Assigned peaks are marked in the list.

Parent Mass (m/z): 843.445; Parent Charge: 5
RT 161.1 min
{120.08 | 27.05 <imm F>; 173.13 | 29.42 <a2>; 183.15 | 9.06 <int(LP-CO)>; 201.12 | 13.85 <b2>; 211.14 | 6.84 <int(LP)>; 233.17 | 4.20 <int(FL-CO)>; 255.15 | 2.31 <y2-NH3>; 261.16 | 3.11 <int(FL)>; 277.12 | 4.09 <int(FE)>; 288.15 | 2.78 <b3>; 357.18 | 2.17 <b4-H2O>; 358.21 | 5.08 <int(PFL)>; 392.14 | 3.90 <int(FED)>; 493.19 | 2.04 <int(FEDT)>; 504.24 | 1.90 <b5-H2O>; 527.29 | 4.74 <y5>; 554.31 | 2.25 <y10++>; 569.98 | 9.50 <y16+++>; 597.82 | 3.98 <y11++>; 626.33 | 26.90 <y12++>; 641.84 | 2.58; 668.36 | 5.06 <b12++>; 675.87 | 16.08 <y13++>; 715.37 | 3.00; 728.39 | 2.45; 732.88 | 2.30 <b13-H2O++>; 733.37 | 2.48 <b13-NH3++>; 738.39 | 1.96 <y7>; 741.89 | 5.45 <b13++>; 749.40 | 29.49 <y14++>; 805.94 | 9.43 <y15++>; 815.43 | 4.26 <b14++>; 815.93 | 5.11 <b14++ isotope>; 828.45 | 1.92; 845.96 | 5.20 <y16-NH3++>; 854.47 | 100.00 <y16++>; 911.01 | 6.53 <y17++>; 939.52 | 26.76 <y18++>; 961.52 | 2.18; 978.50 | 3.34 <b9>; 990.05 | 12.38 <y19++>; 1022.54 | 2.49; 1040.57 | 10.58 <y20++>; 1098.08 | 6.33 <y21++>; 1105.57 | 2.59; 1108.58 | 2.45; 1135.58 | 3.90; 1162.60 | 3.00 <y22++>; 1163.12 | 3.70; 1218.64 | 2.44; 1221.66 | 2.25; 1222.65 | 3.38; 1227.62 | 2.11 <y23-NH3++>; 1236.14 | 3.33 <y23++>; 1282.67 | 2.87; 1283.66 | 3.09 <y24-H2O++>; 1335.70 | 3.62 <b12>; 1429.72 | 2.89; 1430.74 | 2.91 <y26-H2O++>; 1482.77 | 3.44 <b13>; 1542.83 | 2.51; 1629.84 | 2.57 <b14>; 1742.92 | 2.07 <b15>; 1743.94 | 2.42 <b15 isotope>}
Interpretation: SLSSFSVNRPFLFFIFEDTTGLPLFVGSVRNPNPSAPR
Probability: 0.99
Elemental formula: C196H294N50O54
Share of listed intensity explained: 91%
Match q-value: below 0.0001
Protein: Alpha-2-antiplasmin (SERPINF2, P08697)
Protein's organism: Homo sapiens
Measured neutral mass: 4212.189 Da

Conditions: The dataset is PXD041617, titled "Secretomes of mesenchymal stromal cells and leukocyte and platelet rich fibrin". Organism: Homo sapiens. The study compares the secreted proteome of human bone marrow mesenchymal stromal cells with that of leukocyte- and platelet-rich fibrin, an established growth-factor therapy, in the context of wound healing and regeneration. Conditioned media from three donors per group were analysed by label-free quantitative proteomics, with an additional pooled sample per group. Recorded for this sample: material: L-PRF conditioned medium; extract: conditioned medium, 3 kDa ultrafiltration. Protein cleavage by trypsin. Recorded with HCD fragmentation (instrument: LTQ Orbitrap Elite).